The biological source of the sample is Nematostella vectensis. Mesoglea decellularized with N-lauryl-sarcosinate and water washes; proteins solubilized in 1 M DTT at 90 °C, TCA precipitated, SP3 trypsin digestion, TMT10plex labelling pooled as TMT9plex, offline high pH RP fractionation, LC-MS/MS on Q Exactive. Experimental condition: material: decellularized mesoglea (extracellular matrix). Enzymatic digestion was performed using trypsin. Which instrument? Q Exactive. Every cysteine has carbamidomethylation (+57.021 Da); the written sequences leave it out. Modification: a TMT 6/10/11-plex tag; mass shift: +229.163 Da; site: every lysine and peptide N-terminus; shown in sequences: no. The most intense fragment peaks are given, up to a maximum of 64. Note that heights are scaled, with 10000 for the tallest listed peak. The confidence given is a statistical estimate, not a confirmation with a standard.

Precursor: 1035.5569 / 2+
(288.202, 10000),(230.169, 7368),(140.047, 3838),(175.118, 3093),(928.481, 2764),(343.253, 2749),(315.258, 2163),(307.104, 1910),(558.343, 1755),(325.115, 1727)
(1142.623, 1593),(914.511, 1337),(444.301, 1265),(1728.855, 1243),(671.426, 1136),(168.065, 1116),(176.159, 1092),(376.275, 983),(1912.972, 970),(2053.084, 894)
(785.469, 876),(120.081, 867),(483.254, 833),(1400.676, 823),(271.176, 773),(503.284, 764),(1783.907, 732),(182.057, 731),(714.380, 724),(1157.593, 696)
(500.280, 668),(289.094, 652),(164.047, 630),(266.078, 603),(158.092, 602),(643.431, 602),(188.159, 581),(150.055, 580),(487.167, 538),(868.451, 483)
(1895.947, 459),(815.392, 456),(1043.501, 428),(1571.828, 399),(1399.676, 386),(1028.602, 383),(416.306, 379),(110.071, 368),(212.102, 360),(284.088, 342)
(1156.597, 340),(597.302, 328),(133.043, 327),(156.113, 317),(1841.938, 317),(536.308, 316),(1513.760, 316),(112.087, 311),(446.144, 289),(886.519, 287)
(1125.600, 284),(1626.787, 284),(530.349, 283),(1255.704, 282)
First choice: LTNLNELDLSNNPDLR
Confidence: 99%
PTMs: only the fixed ones
Formula: C85[13C]4H149N24[15N]O31
Precursor error: +1.8 ppm
Share of listed intensity explained: 62%
Cleavages seen: 12 of 15
From protein: non-specific serine/threonine protein kinase (NEMVEDRAFT_v1g135193, A7SWE1)
Protein positions: 175-190
Organism: Nematostella vectensis
Precursor neutral mass: 2069.099 Da
Order not shown by the fragments: S10-N12, P13-D14
Identified fragments:
| m/z | ion |
|---|---|
| 112.09 | imm(R-NH3) |
| 158.09 | y1-NH3 |
| 175.12 | y1 |
| 212.10 | internal NP |
| 230.17 | tag ion |
| 271.18 | y2-NH3 |
| 288.20 | y2 |
| 315.26 | a1 |
| 343.25 | b1 |
| 416.31 | a2 |
| 444.30 | b2 |
| 483.25 | y4-NH3 |
| 500.28 | y4 |
| 530.35 | a3 |
| 558.34 | b3 |
| 597.30 | y5-NH3 |
| 643.43 | a4 |
| 671.43 | b4 |
| 785.47 | b5 |
| 815.39 | y7 |
| 886.52 | a6 |
| 914.51 | b6 |
| 928.48 | y8 |
| 1043.50 | y9 |
| 1125.60 | b8-NH3 |
| 1142.62 | b8 |
| 1156.60 | y10 |
| 1255.70 | b9 |
| 1399.68 | y12 |